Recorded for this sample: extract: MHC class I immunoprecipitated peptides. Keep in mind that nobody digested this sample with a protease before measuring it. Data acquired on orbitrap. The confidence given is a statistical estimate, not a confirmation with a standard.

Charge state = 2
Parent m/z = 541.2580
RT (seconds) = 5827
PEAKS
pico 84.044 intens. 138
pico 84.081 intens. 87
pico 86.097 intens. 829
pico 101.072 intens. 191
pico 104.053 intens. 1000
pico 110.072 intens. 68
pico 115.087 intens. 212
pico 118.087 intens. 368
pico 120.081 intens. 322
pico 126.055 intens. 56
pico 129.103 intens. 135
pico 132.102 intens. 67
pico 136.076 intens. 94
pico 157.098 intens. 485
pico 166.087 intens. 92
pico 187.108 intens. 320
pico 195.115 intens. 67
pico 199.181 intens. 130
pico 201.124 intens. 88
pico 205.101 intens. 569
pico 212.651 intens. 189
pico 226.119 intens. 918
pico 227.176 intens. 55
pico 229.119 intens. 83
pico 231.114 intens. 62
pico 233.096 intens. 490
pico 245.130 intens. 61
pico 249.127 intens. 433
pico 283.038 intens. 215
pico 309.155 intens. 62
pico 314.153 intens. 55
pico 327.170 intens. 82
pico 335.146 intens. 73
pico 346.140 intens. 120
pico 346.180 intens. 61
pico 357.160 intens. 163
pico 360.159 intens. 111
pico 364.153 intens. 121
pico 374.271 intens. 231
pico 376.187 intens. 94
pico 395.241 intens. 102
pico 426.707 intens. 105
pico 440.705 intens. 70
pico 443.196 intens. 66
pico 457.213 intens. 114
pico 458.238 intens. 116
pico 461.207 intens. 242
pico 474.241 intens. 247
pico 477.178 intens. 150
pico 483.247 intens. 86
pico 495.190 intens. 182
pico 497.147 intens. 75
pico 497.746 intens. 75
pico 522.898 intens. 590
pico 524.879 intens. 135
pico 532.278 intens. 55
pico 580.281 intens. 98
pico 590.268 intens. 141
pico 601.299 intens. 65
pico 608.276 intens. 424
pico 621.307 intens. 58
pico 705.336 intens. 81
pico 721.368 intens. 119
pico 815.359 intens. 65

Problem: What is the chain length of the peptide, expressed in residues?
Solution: 9 residues in total.

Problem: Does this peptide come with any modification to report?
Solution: Modifications to report: none.

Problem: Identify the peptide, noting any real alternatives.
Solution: TMIDFPQMV (confidence 99%)

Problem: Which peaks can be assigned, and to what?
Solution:
84.044  Imm-Q-NH3
86.097  Imm-L/I
101.072  Imm-Q
104.053  Imm-M
118.087  y1
120.081  Imm-F
201.124  ID-CO internal
205.101  a2
226.119  PQ internal
229.119  ID internal
233.096  b2
245.130  MI internal
249.127  y2
346.180  b3
357.160  PQM internal
360.159  y3-NH3
376.187  IDF internal
443.196  b4-H2O
457.213  y4-NH3
461.207  b4
474.241  y4
580.281  a5
590.268  b5-H2O
608.276  b5
621.307  y5
705.336  b6